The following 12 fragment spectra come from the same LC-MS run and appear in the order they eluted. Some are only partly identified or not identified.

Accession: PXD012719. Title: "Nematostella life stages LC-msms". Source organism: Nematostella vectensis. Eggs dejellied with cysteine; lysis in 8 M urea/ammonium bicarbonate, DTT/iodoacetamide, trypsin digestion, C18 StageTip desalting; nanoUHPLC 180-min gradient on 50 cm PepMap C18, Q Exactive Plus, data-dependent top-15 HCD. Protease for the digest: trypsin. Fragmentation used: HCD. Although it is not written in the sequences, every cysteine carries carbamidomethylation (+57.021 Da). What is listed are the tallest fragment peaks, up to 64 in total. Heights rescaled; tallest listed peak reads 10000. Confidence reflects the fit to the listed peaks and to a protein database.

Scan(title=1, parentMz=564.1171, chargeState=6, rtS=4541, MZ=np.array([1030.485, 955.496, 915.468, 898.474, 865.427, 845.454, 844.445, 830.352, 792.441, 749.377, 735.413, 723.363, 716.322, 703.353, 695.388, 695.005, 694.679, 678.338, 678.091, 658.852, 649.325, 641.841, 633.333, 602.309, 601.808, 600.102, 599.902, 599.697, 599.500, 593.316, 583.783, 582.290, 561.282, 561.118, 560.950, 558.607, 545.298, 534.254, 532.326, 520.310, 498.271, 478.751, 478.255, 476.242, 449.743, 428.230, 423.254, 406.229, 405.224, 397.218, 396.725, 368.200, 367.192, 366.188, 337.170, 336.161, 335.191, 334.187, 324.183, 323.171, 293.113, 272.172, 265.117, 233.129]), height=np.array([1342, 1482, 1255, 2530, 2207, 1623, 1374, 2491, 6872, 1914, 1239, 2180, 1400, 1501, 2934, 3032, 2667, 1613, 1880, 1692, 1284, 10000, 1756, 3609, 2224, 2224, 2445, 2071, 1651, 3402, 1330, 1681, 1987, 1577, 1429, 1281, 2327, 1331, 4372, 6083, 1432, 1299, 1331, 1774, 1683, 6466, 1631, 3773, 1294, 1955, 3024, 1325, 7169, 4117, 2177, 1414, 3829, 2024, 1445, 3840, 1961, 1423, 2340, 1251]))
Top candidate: no peptide assigned

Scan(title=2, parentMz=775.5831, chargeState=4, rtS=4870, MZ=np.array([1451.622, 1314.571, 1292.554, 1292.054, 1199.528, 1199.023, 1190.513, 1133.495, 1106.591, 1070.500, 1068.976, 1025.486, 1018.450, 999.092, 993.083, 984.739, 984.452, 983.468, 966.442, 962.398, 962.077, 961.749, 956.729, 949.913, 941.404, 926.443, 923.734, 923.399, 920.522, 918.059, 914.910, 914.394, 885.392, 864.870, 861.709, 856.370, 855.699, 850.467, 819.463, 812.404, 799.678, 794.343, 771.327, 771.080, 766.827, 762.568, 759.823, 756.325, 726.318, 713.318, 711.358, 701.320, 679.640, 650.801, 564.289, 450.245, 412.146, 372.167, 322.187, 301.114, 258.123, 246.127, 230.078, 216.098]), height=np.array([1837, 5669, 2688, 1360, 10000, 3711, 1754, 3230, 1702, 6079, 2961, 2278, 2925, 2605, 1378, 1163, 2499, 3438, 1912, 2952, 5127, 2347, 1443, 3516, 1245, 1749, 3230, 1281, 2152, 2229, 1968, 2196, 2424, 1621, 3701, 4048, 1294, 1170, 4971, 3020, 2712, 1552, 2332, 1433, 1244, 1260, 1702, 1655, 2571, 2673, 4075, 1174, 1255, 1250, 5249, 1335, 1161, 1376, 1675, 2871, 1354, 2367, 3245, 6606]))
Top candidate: NTDNAWMETHAVNYHDESGNTFNQFR selected as M+1
Estimated probability: 95%
Peak annotations: y10 = 1199.53 | b2 = 216.10 | y9 = 1070.50 | y11 = 1314.57 | y4 = 564.29 | y24^3 13C = 962.08 | y5 = 711.36 | y20^2 = 1199.02 | y21^3 = 861.71 | y16^2 = 949.91 | y8 = 983.47 | DN internal = 230.08 | y23^3 13C = 923.73 | y19^2 = 1133.50 | y6 = 812.40 | y18^2 = 1068.98 | y17^2 = 1018.45 | DNA internal = 301.11 | y20^3 = 799.68 | y21^2 13C = 1292.55 | y12^2 = 726.32 | y22^3 = 885.39 | y24^3 = 961.75 | precursor-NH3^4 13C = 771.33 | y15^2 = 914.39 | y8-NH3 = 966.44 | y12 = 1451.62 | y20-NH3^2 = 1190.51 | y7 = 926.44 | y2 = 322.19 | y14^2 = 864.87 | precursor-NH3^4 = 771.08 | NAW internal = 372.17 | y21^2 = 1292.05 | AW internal = 258.12 | y3 = 450.25 | y23^3 = 923.40 | y16-NH3^2 = 941.40

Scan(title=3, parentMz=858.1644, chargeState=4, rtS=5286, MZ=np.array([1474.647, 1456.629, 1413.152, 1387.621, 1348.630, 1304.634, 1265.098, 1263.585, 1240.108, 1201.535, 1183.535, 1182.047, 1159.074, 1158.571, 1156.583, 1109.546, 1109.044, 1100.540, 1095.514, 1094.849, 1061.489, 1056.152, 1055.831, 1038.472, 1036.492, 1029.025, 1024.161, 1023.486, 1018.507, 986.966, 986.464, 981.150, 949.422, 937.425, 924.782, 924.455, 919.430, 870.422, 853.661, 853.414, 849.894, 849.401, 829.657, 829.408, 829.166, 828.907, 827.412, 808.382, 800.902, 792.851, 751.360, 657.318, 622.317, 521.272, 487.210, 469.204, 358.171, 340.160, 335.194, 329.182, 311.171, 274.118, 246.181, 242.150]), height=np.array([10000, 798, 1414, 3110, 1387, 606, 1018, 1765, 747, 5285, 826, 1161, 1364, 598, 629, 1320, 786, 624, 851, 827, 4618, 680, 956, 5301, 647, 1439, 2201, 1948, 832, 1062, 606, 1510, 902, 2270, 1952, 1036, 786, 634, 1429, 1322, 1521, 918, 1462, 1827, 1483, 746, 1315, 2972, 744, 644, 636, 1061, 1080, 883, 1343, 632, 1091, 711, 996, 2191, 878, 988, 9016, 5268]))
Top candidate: DGGKEGLYEYVCPTWQERPRPQIGSYDVK selected as M+2
Estimated probability: 90%
Peak annotations: y2 = 246.18 | b27^3 = 1061.49 | y25^3 = 1024.16 | y22^3 13C = 924.78 | y24^3 = 981.15 | y17^2 = 1029.03 | precursor-NH3^4 13C = 853.66 | y19^2 13C = 1159.07 | b5 = 487.21 | precursor-NH3^4 = 853.41 | y18^2 13C = 1109.55 | b4 = 358.17 | b7 = 657.32 | y22^3 = 924.46 | b9 = 949.42 | y18^2 = 1109.04 | y20^2 = 1240.11 | y28^4 = 828.91 | b4-H2O = 340.16 | b5-H2O = 469.20 | y18-NH3^2 = 1100.54 | y21^2 = 1304.63 | y19^2 = 1158.57

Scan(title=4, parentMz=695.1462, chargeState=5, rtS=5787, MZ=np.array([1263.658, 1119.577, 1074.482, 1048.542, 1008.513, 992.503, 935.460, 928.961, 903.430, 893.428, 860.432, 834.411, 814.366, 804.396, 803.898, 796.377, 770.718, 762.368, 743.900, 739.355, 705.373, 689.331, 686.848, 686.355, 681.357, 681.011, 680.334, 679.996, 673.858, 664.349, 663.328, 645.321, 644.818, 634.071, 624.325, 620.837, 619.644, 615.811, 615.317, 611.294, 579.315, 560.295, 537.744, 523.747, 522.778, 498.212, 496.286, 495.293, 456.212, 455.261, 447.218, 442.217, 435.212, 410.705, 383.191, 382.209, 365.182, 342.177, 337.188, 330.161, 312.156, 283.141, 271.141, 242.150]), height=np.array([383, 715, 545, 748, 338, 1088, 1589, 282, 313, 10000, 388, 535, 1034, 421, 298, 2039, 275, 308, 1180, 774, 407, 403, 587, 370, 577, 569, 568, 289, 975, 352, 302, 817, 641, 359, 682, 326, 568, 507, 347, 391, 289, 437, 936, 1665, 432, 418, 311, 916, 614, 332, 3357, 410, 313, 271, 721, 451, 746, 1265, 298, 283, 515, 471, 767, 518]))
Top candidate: QLSAIPHVDTITIDPHKSGFCPYPGGAICYR selected as M+1
Estimated probability: 60%
Peak annotations: y8 = 893.43 | y8^2 = 447.22 | y7 = 796.38 | b14-H2O^2 = 743.90 | b5-H2O = 495.29 | y6 = 739.36 | b4-NH3 = 383.19 | b2 = 242.15 | b3-NH3 = 312.16 | PGGA internal = 283.14 | b4-H2O = 382.21 | b10-H2O^2 = 522.78 | y3 = 498.21 | y4 = 611.29 | b11-H2O^2 = 579.32

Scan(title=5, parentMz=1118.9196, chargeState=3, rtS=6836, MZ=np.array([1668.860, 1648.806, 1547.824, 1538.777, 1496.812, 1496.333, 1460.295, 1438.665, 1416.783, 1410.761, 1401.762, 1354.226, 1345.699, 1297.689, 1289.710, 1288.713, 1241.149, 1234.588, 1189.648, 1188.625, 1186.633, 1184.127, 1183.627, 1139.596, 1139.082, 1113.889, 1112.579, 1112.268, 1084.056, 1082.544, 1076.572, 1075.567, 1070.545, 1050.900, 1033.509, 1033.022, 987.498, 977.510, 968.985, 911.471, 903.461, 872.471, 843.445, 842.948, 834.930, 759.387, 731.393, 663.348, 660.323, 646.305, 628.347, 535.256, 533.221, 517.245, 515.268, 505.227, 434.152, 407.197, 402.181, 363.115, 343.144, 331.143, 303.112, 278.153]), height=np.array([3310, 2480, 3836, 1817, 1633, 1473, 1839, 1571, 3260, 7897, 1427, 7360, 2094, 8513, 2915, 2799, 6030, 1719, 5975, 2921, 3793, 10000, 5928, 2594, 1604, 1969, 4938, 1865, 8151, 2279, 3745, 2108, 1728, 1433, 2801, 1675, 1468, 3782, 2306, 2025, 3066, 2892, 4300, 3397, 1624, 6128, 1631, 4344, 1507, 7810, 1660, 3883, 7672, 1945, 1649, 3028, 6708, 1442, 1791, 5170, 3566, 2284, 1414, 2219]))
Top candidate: MACAVLLLDKAPTFHHMQVLVNTVKQEMK selected as M+2
Estimated probability: 99%
Peak annotations: y20^2 13C = 1184.13 | y22^2 = 1297.69 | y18^2 = 1084.06 | y24^2 = 1410.76 | b6 = 646.31 | b5 = 533.22 | y23^2 = 1354.23 | b4 = 434.15 | b7 = 759.39 | y21^2 = 1241.15 | y10 = 1189.65 | y20^2 = 1183.63 | b3 = 363.12 | precursor-NH3^3 = 1112.58 | y5 = 663.35 | y14^2 13C = 843.45 | y4 = 535.26 | y13 = 1547.82 | b11 = 1186.63 | y8 = 977.51 | y9 = 1076.57 | y14^2 = 842.95 | b15 = 1668.86 | y12 = 1416.78 | b16^2 = 903.46 | a5 = 505.23 | b21^2 = 1188.63 | y11 13C = 1289.71 | b8 = 872.47 | y11 = 1288.71 | b17^2 = 968.99 | CAV internal = 331.14 | b19^2 = 1082.54 | y2 = 278.15 | b24^2 = 1345.70 | y15^2 = 911.47 | y4-H2O = 517.25 | y25^2 = 1460.30 | ACAV internal = 402.18 | b18^2 = 1033.02 | a7 = 731.39 | b15^2 = 834.93 | b20^2 = 1139.08 | b9 = 987.50 | y3 = 407.20 | y24-H2O^2 = 1401.76 | ACA internal = 303.11

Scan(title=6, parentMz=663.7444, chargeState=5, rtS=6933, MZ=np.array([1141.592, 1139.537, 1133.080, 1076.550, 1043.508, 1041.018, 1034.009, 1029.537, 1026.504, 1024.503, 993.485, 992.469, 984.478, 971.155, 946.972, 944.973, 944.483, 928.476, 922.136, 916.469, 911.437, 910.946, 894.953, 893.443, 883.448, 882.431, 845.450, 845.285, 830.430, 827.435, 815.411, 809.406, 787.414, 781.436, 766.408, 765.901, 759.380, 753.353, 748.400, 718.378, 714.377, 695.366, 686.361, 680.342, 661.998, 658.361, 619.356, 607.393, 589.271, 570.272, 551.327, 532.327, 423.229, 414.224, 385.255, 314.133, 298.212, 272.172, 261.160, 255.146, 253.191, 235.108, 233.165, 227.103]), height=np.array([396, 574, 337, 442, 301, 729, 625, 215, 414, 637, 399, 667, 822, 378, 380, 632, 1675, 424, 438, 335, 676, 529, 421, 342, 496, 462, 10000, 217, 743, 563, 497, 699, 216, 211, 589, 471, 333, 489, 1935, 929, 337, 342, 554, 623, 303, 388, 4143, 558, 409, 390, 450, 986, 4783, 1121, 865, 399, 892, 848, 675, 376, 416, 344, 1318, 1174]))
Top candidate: LAIFSDK(+42.01)FQTGLDLEFNKM(+15.99)NVPESFLPR
Estimated probability: 15%
Alternatives: LAIFSDKFQTGLDLEFNK(+42.01)M(+15.99)NVPESFLPR (10%)
These differ only in where the modification sits.
Peak annotations for the first candidate: y7 = 845.45 | y7^2 = 423.23 | y5 = 619.36 | y6 = 748.40 | IF-CO internal = 233.17 | PE internal = 227.10 | y7-H2O^2 = 414.22 | y4 = 532.33 | b3 = 298.21 | y3 = 385.26 | y2 = 272.17 | IF internal = 261.16 | y17-NH3^2 = 1024.50 | y7-H2O = 827.44 | PES internal = 314.13 | y10-CH4SO = 1141.59 | y2-NH3 = 255.15 | FS internal = 235.11 | b14-H2O^2 = 787.41

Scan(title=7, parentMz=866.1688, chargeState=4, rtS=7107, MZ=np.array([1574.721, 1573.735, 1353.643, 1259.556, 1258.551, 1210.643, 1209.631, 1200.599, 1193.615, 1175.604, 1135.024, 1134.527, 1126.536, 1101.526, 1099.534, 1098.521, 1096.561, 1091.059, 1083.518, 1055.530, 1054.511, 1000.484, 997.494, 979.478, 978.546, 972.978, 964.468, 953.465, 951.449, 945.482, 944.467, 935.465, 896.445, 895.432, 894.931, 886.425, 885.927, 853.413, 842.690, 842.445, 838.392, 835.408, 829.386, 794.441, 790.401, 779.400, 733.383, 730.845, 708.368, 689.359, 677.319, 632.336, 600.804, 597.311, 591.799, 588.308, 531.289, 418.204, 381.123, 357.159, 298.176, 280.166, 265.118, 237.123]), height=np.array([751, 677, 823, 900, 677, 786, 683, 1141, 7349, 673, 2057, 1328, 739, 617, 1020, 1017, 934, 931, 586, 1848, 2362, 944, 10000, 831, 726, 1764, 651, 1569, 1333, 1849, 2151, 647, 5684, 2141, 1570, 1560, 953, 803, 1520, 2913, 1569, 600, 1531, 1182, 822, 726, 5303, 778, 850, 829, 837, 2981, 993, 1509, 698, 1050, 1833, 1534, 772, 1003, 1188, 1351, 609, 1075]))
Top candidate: (+42.01)-TKHENSVFTVM(+15.99)ENTLVGYCPVTYTTLNER
Estimated probability: 20%
Alternatives: TK(+42.01)HENSVFTVM(+15.99)ENTLVGYCPVTYTTLNER (10%)
These differ only in where the modification sits.
Peak annotations for the first candidate: y8 = 997.49 | y10 = 1193.62 | y7 = 896.45 | y6 = 733.38 | y5 = 632.34 | b15^2 = 895.43 | b19^2 = 1135.02 | y4 = 531.29 | b15-H2O^2 = 886.43 | y3 = 418.20 | y10^2 = 597.31 | PVT-H2O internal = 280.17 | PVT internal = 298.18 | TY-CO internal = 237.12 | y10-H2O^2 = 588.31 | CPV internal = 357.16 | y9 = 1096.56 | y8-H2O = 979.48 | y11 = 1353.64 | GYC internal = 381.12 | y13 = 1573.74 | y10-H2O = 1175.60 | b17-H2O^2 = 964.47 | TY internal = 265.12

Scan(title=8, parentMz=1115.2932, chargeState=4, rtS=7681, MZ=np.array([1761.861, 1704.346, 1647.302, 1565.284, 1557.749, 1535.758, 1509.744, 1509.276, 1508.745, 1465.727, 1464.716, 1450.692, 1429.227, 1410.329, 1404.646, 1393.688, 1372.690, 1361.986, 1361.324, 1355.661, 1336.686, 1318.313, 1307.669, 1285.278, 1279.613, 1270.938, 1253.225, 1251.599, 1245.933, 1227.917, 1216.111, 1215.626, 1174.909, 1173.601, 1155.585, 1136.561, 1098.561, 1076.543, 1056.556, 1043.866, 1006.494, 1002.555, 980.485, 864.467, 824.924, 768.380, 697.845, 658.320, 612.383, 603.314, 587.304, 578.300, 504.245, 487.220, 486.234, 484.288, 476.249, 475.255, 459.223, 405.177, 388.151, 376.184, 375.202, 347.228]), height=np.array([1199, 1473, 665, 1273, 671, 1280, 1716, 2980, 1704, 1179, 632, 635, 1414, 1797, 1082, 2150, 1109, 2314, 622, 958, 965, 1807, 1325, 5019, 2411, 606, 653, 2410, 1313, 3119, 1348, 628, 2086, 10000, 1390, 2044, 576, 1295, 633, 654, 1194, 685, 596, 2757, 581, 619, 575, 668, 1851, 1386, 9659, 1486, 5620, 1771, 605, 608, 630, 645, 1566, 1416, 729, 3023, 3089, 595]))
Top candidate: VQFEVTACDNYLCLEALSLRDYFLAAGYPPDHDKHTVK selected as M+2
Estimated probability: 90%
Alternatives: VQFEVTACDN(+0.98)YLCLEALSLRDYFLAAGYPPDHDKHTVK selected as M+1 (10%)
Deamidation and a 13C precursor both add about 1 Da.
Peak annotations for the first candidate: y10 = 1173.60 | y10^2 = 587.30 | b4 = 504.25 | y33^3 = 1285.28 | y31^3 = 1227.92 | b3 = 375.20 | FEV internal = 376.18 | y7 = 864.47 | y32^3 = 1251.60 | y12 = 1393.69 | y5 = 612.38 | y34^3 = 1318.31 | y36^3 = 1410.33 | b4-NH3 = 487.22 | y26^2 = 1508.75 | y10-H2O^2 = 578.30 | QFE internal = 405.18 | y10-H2O = 1155.59 | b5 = 603.31 | y23^2 = 1307.67 | y9 = 1076.54 | y14 = 1535.76 | y27^2 = 1565.28 | y13 13C = 1465.73 | b23^2 = 1404.65 | y27^3 = 1043.87 | y13 = 1464.72 | a4 = 476.25 | y35^3 = 1361.32 | y14^2 = 768.38 | y4 = 484.29 | b4-H2O = 486.23 | y3 = 347.23 | y15^2 = 824.92

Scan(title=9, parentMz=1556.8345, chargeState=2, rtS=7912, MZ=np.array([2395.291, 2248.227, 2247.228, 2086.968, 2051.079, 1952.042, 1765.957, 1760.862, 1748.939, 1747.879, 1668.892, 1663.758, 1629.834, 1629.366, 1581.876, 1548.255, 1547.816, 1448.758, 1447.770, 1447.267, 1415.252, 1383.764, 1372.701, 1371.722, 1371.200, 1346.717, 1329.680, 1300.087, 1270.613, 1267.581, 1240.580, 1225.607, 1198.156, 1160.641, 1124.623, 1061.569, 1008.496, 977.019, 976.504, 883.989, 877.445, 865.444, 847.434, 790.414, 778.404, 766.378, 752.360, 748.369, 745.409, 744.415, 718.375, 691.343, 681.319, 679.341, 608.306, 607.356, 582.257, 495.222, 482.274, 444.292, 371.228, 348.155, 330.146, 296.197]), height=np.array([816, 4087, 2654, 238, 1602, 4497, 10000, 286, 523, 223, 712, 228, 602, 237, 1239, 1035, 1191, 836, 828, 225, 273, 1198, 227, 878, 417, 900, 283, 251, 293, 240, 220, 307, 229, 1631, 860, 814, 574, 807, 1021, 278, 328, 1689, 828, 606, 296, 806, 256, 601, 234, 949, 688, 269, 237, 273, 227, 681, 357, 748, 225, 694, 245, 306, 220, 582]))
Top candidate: LAVSPSYFPVVWPSPTPTTLNIHYGVLR selected as M+1
Estimated probability: 90%
Peak annotations: y16 = 1765.96 | y17 = 1952.04 | y20 13C = 2248.23 | y20 = 2247.23 | b8 = 865.44 | b11 = 1160.64 | y18 = 2051.08 | y14 = 1581.88 | y12 = 1383.76 | precursor-NH3^2 = 1547.82 | y6 = 744.42 | b12 = 1346.72 | b8-H2O = 847.43 | b10 = 1061.57 | PSYF internal = 495.22 | y15 = 1668.89 | y4 = 444.29 | b7 = 718.38 | y5 = 607.36 | PVV internal = 296.20 | y16-NH3 = 1748.94 | PSY internal = 348.16 | PSYFPV internal = 691.34 | b4 = 371.23 | PVVW internal = 482.27 | PSY-H2O internal = 330.15

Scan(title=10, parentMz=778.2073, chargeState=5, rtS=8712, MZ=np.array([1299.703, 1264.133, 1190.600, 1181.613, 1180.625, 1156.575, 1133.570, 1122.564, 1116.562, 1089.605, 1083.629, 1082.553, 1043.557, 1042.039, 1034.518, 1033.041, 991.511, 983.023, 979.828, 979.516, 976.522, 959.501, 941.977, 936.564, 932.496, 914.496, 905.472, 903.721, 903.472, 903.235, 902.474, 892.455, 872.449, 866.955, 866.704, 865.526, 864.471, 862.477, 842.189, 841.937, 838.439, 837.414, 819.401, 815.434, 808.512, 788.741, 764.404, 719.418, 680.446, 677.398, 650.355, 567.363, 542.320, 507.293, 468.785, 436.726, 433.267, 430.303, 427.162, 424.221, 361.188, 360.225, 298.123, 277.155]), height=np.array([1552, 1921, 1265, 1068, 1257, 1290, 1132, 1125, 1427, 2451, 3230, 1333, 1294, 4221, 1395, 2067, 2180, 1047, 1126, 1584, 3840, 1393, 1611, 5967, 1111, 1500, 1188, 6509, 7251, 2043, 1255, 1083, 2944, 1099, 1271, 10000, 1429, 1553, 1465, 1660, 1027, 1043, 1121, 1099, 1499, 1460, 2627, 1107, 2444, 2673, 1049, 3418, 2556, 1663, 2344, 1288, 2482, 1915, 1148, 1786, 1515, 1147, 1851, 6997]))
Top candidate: YIFVNWKMVEVLAEEAHVVTPMSEFAGQIHAIVK selected as M+1
Estimated probability: 90%
Peak annotations: y8 = 865.53 | b2 = 277.16 | y9 = 936.56 | y5 = 567.36 | y10 = 1083.63 | y14^2 = 764.40 | y10^2 = 542.32 | y8^2 = 433.27 | y6 = 680.45 | y9^2 = 468.79 | y4 = 430.30 | b3 = 424.22 | y12 = 1299.70 | FVN internal = 361.19 | y7 = 808.51 | y22^3 = 788.74 | y16^2 = 864.47 | b8 = 1082.55 | y25^3 = 902.47 | y17-NH3^2 = 905.47 | b9 = 1181.61 | y12^2 = 650.36

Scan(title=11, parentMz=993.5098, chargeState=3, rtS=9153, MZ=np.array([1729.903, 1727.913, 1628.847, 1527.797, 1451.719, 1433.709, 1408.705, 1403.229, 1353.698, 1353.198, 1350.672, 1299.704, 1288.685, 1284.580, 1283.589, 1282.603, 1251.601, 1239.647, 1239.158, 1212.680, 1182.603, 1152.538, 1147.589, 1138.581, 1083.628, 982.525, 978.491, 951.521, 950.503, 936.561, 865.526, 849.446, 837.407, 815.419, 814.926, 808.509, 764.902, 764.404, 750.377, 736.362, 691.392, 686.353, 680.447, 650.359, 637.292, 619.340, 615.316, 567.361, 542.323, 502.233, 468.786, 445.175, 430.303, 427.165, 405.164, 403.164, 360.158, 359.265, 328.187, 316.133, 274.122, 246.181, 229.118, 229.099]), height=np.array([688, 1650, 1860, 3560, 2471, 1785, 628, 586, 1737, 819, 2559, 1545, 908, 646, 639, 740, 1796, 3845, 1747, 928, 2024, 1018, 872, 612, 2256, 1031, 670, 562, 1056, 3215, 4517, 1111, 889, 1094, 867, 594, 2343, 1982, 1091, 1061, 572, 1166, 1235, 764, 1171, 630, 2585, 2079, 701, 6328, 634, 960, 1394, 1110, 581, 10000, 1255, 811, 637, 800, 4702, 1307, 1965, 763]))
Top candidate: (+43.01)-MVEVLAEEAHVVTPMSEFAGQIHAIVK
Estimated probability: 85%
Peak annotations: b3 = 403.16 | b4 = 502.23 | b2 = 274.12 | y8 = 865.53 | y14 = 1527.80 | y9 = 936.56 | b5 = 615.32 | b12 = 1350.67 | b13 = 1451.72 | y14^2 13C = 764.90 | y10 = 1083.63 | y5 = 567.36 | y22^2 = 1182.60 | y14^2 = 764.40 | VE internal = 229.12 | y15 = 1628.85 | b11 = 1251.60 | b13-H2O = 1433.71 | y25^2 13C = 1353.70 | y16 = 1727.91 | y12 = 1299.70 | y4 = 430.30 | y2 = 246.18 | y6 = 680.45 | b6 = 686.35 | y18^2 = 982.53 | b10 = 1152.54 | PMSE internal = 445.18 | y11 = 1212.68 | y24^2 = 1288.69 | y15^2 = 814.93 | y25^2 = 1353.20 | y3 = 359.27 | PMS internal = 316.13 | y12^2 = 650.36 | PM internal = 229.10 | y10^2 = 542.32 | VEV internal = 328.19 | y9^2 = 468.79 | y21-NH3^2 = 1138.58 | y7 = 808.51

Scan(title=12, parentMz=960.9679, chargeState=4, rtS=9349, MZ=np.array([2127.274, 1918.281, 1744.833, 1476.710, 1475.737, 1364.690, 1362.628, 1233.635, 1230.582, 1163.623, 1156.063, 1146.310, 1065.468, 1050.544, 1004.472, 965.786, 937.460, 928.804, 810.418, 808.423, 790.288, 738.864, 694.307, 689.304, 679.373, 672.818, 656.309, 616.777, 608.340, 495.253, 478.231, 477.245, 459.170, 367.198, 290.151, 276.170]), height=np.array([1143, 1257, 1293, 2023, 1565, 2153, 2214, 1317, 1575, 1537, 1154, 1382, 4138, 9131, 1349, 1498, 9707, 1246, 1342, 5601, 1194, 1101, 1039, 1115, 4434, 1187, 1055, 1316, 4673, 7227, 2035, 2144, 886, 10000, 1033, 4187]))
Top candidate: FKPTDCTTNPSLIFAAAQMSEYSNLLEEAIQYGK selected as M+3
Estimated probability: 85%
Peak annotations: y3 = 367.20 | y8 = 937.46 | y9 = 1050.54 | y4 = 495.25 | y7 = 808.42 | y5 = 608.34 | y6 = 679.37 | b2 = 276.17 | b9 = 1065.47 | b12 = 1362.63 | y12 = 1364.69 | y4-H2O = 477.25 | y4-NH3 = 478.23 | b13 = 1475.74 | y10 = 1163.62 | b11-NH3^2 = 616.78 | b12-H2O^2 = 672.82 | b21^2 = 1156.06 | FAA internal = 290.15